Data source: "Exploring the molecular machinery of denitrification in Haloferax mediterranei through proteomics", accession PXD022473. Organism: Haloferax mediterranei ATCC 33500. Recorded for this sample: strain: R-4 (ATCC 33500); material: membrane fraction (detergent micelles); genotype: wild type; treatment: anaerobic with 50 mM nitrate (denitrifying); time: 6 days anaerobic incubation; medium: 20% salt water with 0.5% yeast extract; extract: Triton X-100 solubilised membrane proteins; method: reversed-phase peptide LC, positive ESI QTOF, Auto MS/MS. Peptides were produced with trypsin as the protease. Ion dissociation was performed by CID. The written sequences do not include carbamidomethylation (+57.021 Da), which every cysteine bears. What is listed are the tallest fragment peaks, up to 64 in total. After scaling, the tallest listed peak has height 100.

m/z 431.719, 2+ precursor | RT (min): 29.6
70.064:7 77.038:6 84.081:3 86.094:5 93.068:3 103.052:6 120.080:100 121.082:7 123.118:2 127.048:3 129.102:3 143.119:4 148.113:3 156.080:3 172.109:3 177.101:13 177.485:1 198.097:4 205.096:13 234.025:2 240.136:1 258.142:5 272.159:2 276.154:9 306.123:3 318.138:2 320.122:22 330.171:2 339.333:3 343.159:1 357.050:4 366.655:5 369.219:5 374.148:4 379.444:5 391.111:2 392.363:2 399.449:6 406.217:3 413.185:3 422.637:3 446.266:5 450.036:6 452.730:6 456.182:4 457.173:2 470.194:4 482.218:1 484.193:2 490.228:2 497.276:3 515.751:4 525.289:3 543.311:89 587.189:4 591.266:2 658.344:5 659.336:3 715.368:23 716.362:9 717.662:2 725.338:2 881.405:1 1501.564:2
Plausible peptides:
- FGDPGIEK [0.99]
PTMs: none; Molecular formula: C39H59N9O13; Monoisotopic mass: 861.4232 Da; Matched intensity: 61%; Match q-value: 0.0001; Protein match: Cytochrome C oxidase subunit II (cbaB, I3R352); Species: Haloferax mediterranei; Precursor neutral mass: 861.423 Da
Assigned peaks:
70.064 7 Imm-P
77.038 6 ?
84.081 3 Imm-K-NH3
86.094 5 Imm-L/I
93.068 3 ?
103.052 6 ?
120.080 100 Imm-F
121.082 7 Imm-F 13C
123.118 2 ?
127.048 3 ?
129.102 3 y1-H2O
143.119 4 ?
148.113 3 ?
156.080 3 ?
172.109 3 ?
177.101 13 a2
177.485 1 ?
198.097 4 ?
205.096 13 b2
234.025 2 ?
240.136 1 ?
258.142 5 y2-H2O
272.159 2 y5^2
276.154 9 y2
306.123 3 ?
318.138 2 ?
320.122 22 b3
330.171 2 ?
339.333 3 ?
343.159 1 ?
357.050 4 ?
366.655 5 ?
369.219 5 ?
374.148 4 ?
379.444 5 ?
391.111 2 ?
392.363 2 ?
399.449 6 ?
406.217 3 ?
413.185 3 ?
422.637 3 ?
446.266 5 ?
450.036 6 ?
452.730 6 ?
456.182 4 b5-H2O
457.173 2 ?
470.194 4 ?
482.218 1 ?
484.193 2 ?
490.228 2 ?
497.276 3 ?
515.751 4 ?
525.289 3 ?
543.311 89 y5
587.189 4 ?
591.266 2 ?
658.344 5 y6
659.336 3 ?
715.368 23 ?
716.362 9 ?
717.662 2 ?
725.338 2 ?
881.405 1 ?
1501.564 2 ?